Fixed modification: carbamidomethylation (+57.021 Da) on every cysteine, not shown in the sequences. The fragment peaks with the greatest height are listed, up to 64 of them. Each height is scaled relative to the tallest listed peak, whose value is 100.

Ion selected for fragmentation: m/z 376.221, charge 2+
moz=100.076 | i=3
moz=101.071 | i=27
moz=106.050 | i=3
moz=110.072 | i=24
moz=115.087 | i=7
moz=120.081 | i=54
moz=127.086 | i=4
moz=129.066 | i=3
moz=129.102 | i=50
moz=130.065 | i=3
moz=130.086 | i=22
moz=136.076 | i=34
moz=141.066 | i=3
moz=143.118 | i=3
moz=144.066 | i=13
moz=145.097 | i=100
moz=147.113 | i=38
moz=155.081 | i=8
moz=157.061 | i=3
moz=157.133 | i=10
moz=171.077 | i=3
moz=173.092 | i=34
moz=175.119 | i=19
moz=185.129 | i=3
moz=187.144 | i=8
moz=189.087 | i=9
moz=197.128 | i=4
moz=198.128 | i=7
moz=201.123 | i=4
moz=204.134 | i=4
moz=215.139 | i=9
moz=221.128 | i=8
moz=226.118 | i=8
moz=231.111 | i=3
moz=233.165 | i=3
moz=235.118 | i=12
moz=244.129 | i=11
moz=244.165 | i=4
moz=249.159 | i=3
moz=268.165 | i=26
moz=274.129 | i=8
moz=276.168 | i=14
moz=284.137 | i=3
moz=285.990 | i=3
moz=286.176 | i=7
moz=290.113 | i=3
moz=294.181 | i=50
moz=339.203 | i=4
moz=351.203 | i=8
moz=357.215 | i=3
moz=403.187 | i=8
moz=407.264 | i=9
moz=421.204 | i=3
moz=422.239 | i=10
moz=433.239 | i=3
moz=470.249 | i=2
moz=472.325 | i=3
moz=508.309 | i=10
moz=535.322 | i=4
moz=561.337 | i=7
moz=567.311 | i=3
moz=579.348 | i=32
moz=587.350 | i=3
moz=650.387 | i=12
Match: TAATLFK [confident]
Chemical formula: C35H58N8O10
Monoisotopic mass: 750.4276 Da
Intensity explained: 62%
Backbone bonds with an ion: 6 of 6
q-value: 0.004
Source protein: Unconventional myosin-Id (MYO1D, O94832)
Peptide ends: one end was not made by the enzyme
Fragment assignments:
120.081: Imm-F
129.102: y1-H2O
130.086: y1-NH3
145.097: a2
147.113: y1
155.081: b2-H2O
173.092: b2
187.144: int(TL-CO)
197.128: int(TL-H2O)
215.139: int(TL)
226.118: b3-H2O
244.129: b3
268.165: int(ATL-H2O)
286.176: int(ATL)
294.181: y2
357.215: int(AATL)
407.264: y3
508.309: y4
561.337: y5-H2O
579.348: y5
650.387: y6

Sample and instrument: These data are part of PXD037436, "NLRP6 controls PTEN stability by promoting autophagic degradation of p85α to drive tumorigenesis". Sample organism: Homo sapiens. The study examines how NLRP6 regulates PTEN stability through autophagic degradation of p85α. NLRP6-neighbouring proteins were identified by APEX2 proximity labelling with streptavidin enrichment. Ubiquitination of p85α was detected by anti-Flag immunoprecipitation of Flag-tagged p85α followed by GeLC-MS/MS. The single run provided is the p85α ubiquitination analysis. Sample details: treatment: Flag-p85α plasmid transfection; extract: anti-Flag immunoprecipitation, SDS-PAGE in-gel digest. Digestion was done with trypsin. Mass spectrometer: Q Exactive. Fragmentation method: HCD.